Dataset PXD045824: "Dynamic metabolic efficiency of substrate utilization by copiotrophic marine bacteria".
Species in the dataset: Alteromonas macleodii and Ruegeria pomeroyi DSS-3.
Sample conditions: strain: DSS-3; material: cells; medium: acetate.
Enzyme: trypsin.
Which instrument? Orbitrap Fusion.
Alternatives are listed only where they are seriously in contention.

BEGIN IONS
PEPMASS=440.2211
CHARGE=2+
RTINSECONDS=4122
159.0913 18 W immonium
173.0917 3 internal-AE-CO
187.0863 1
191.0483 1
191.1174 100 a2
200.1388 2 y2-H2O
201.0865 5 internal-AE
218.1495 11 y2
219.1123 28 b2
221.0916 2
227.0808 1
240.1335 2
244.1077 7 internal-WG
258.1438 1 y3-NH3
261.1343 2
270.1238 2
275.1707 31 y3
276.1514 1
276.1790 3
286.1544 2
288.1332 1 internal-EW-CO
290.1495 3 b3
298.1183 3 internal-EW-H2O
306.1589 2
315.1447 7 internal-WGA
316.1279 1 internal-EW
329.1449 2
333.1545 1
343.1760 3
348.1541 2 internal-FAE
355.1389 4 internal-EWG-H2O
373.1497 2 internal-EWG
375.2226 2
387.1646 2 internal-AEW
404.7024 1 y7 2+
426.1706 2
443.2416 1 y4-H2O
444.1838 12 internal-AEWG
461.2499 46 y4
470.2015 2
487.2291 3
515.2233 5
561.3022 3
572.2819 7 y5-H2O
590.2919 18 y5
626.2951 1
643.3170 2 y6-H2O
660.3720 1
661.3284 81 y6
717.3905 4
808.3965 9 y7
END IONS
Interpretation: AFAEWGAK
Confidence: 0.99
Next best: -
Protein match: Aconitate hydratase (acnA, Q5LR20); Location: 70-77; Organism: Ruegeria pomeroyi; Measured neutral mass: 878.428 Da